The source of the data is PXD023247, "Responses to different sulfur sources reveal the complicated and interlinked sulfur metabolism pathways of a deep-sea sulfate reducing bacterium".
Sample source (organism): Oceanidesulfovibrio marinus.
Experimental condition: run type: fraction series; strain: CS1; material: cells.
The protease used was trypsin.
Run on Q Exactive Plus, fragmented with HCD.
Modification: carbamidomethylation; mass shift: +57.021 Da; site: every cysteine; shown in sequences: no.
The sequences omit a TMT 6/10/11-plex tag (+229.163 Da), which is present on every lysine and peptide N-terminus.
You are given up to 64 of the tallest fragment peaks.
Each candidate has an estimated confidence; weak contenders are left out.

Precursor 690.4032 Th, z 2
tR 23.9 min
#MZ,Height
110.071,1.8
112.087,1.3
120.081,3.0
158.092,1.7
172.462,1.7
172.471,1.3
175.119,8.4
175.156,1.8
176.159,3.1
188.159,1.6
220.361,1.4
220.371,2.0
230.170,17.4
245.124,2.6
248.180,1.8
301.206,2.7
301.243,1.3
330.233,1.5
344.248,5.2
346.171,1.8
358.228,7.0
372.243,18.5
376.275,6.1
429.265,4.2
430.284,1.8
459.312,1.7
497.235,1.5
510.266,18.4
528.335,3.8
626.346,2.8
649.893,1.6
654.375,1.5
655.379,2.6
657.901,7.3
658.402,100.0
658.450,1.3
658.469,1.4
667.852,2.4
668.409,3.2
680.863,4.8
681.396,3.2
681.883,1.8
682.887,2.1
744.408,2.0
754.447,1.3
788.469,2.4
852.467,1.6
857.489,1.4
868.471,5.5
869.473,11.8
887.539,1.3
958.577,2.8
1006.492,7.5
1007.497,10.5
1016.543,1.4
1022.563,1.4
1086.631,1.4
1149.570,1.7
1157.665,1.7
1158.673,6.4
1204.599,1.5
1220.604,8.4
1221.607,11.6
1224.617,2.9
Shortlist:
#1 QAVSELM(ox)K (confidence 0.75)
Observed mass: 1378.792 Da
Identified fragments:
mz,ion
376.275,y1
852.467,y5
1022.563,y7
358.228,b1
429.265,b2
528.335,b3
744.408,b5
857.489,b6
459.312,y2-CH4SO
788.469,y5-CH4SO
887.539,y6-CH4SO
958.577,y7-CH4SO
330.233,a1
658.402,prec-CH4SO^2+
681.396,prec-H2O^2+
681.883,prec-NH3^2+
230.170,tag ion